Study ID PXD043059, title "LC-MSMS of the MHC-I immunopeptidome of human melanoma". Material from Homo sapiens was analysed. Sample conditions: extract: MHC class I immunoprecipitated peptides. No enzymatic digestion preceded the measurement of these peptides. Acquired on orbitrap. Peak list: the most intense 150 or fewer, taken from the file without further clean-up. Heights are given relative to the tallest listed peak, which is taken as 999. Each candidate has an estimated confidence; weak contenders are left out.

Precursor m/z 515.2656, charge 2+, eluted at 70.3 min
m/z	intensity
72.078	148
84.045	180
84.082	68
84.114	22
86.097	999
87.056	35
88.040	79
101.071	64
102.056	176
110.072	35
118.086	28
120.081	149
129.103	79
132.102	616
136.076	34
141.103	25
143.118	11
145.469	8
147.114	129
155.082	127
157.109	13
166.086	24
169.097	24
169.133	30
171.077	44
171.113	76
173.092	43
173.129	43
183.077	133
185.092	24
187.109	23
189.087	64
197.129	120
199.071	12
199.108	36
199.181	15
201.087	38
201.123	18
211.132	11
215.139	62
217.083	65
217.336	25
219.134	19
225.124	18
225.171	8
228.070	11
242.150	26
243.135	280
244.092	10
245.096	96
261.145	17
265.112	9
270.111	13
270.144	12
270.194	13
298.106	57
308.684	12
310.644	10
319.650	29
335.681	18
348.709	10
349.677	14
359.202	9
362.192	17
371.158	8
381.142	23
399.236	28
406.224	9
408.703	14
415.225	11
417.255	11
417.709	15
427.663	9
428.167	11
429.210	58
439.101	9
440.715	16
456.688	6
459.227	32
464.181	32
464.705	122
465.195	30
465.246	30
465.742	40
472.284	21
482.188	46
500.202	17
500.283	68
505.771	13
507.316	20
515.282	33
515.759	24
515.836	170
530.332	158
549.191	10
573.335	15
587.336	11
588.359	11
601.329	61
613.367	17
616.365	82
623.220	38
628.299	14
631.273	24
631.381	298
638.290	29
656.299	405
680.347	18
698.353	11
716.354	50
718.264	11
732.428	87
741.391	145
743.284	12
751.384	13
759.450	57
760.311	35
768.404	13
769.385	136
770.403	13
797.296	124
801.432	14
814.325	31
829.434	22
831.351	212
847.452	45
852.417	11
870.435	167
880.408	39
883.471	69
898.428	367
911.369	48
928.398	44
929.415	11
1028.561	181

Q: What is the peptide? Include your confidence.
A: [-17.0265]-QADTTRLEL - 99%

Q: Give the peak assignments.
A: 84.045 [a1] | 86.097 [Imm-L/I] | 88.040 [Imm-D] | 101.071 [Imm-Q] | 102.056 [Imm-E] | 132.102 [y1] | 155.082 [a2] | 183.077 [b2] | 189.087 [internal DT-CO] | 199.071 [internal DT-H2O] | 217.083 [internal DT] | 243.135 [y2-H2O] | 261.145 [y2] | 270.111 [a3] | 270.194 [internal RL] | 298.106 [b3] | 319.650 [b6-H2O^2] | 359.202 [internal TTR] | 381.142 [b4-H2O] | 399.236 [internal RLE] | 415.225 [y7-H2O^2] | 440.715 [b8-H2O^2] | 482.188 [b5-H2O] | 500.202 [b5] | 500.283 [internal TRLE] | 530.332 [y4] | 613.367 [y5-H2O] | 631.381 [y5] | 638.290 [b6-H2O] | 656.299 [b6] | 732.428 [y6] | 741.391 [a7] | 751.384 [b7-H2O] | 769.385 [b7] | 829.434 [y7-H2O] | 847.452 [y7] | 870.435 [a8] | 880.408 [b8-H2O] | 898.428 [b8]

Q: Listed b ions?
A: b2, b3, b5, b6, b7 and b8.

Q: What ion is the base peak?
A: Peak at m/z 86.097, assigned Imm-L/I: the immonium ion of leucine or isoleucine.

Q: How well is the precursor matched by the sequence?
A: The mass error is +2.7 ppm, as the calculated m/z is 515.2642.